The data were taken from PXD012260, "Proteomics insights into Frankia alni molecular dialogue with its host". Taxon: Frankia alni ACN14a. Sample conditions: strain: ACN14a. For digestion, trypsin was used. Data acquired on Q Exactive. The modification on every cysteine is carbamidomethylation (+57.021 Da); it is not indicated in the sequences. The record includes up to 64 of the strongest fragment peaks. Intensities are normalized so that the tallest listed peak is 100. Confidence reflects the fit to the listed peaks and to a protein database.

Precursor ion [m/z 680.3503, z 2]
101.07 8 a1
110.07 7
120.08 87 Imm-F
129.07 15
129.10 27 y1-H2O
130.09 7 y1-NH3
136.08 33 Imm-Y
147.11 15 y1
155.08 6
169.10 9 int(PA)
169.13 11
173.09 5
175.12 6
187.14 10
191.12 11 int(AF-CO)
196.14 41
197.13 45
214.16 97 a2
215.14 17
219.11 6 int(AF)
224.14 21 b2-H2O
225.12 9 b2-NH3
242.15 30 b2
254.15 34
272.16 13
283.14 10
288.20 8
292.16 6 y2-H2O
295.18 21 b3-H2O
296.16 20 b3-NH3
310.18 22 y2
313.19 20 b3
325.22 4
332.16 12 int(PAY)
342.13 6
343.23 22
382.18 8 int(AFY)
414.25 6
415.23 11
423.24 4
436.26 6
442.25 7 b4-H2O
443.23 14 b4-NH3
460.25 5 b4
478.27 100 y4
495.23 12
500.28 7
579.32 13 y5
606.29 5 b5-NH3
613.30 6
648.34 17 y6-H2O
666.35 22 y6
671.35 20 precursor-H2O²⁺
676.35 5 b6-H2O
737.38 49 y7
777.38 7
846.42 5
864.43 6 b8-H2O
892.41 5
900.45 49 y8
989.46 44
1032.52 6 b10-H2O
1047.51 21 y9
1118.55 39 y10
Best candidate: QIAFYASTPAYK
Match confidence: firm, 99%
PTMs: none; Chemical formula: C65H94N14O18; Calculated monoisotopic mass: 1358.6871 Da; Mass error: -0.7 ppm; From protein: N5,N10-methylenetetrahydromethanopterin reductase-related protein (FRAAL4774, Q0RGH2); Residues: 240-251; Taxon: Frankia alni; Observed mass: 1358.686 Da